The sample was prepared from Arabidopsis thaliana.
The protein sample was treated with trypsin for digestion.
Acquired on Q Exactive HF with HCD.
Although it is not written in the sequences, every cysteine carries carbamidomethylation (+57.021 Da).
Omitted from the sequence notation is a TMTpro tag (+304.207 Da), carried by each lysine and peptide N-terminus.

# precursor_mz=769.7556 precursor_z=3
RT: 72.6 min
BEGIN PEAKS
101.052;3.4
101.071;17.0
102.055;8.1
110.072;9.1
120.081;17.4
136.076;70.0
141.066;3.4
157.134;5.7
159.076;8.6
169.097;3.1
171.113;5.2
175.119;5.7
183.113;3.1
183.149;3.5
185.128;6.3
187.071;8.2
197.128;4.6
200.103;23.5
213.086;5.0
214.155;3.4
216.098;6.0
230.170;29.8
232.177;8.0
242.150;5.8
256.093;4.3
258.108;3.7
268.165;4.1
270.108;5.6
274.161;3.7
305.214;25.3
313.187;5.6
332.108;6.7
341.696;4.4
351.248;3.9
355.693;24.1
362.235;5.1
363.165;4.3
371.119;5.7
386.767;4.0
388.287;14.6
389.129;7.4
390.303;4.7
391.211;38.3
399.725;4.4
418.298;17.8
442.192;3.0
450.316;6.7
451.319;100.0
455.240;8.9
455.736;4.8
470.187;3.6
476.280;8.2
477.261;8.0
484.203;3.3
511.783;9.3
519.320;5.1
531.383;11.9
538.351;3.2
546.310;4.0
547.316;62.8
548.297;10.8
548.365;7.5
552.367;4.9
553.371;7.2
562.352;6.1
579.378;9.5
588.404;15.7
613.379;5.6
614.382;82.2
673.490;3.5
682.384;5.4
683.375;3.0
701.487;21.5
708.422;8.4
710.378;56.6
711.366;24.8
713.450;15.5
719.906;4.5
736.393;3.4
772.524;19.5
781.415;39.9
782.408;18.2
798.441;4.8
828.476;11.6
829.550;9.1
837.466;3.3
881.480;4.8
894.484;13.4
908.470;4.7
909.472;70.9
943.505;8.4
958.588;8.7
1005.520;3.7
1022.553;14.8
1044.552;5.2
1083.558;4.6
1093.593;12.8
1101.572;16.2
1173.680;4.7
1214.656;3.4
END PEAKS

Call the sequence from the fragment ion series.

Precursor record: m/z 769.7556 | charge 3+ | neutral mass 2306.245 Da.

y ions: C-terminus first, starting mass water plus a proton (19.018):
y1 451.319: +432.301 = K(+304.21)
y2 614.382: +163.063 = Y
y3 713.450: +99.068 = V
y4 828.476: +115.026 = D
y5 943.505: +115.029 = D
y6 1044.552: +101.047 = T
y7 1101.572: +57.020 = G
y8 1214.656: +113.084 = L/I
Remainder from the last y ion to MH+: 1092.60 = a stretch of undetermined residues

From a start of one proton (1.007), the b ions read from the N-terminal end:
b1 362.235: +361.228 = G with the terminal +304.21
b2 476.280: +114.045 = N
b3 547.316: +71.036 = A
b4 710.378: +163.062 = Y
b5 781.415: +71.037 = A
b6 909.472: +128.057 = Q
b7 1022.553: +113.081 = L/I
b8 1093.593: +71.040 = A

Match: GNAYAQIAIGTDDVYK, calculated mass 2306.240 Da. The mass differences alone cannot distinguish L from I.

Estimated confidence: near certain
Fragment annotation:
ion	m/z
Q immonium	101.071
Y immonium	136.076
internal GT-H2O	141.066
internal IA-CO	157.134
internal GT	159.076
internal IG	171.113
internal IA	185.128
internal AQ	200.103
internal QI-CO	214.155
internal QI	242.150
whole tag	305.214
internal AQI	313.187
internal TDD	332.108
b1	362.235
internal YAQ	363.165
internal GTDD	389.129
y1	451.319
b2	476.280
a3	519.320
b3	547.316
y2	614.382
a4	682.384
b4	710.378
y3	713.450
b5	781.415
y4	828.476
a6	881.480
b6	909.472
y5	943.505
b7	1022.553
y6	1044.552
y7-H2O	1083.558
b8	1093.593
y7	1101.572
y8	1214.656